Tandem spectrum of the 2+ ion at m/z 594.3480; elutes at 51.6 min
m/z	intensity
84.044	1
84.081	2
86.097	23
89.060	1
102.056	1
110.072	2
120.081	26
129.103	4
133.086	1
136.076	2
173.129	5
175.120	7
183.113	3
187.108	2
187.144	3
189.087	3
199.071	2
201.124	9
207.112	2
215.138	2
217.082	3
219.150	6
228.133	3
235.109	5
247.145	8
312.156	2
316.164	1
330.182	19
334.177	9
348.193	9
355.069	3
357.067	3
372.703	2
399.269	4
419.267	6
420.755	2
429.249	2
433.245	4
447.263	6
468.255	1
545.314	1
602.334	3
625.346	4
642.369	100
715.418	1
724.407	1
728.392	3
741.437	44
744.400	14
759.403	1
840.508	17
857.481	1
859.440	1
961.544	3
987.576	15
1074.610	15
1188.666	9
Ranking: {"ISFVVPNQKR": "99%"}
Matched intensity: 82% | Cleavages seen: 7 of 9 | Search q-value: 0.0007
Peak labels:
84.044,imm(Q-NH3)
84.081,imm(K-NH3)
86.097,imm(L/I)
120.081,imm(F)
173.129,a2
175.120,y1
183.113,b2-H2O
201.124,b2
207.112,int. SF-CO
219.150,int. FV-CO
235.109,int. SF
247.145,int. FV
316.164,int. SFV-H2O
330.182,b3-H2O
334.177,int. SFV
348.193,b3
419.267,a4
420.755,y7(2+)
429.249,b4-H2O
433.245,int. SFVV
447.263,b4
468.255,int. PNQK
545.314,y4
625.346,y5-NH3
642.369,y5
724.407,y6-NH3
741.437,y6
840.508,y7
987.576,y8
1074.610,y9

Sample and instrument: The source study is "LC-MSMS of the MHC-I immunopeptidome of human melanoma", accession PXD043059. Organism: Homo sapiens. Experimental condition: extract: MHC class I immunoprecipitated peptides. The peptides were analyzed without enzymatic digestion. Spectra from orbitrap.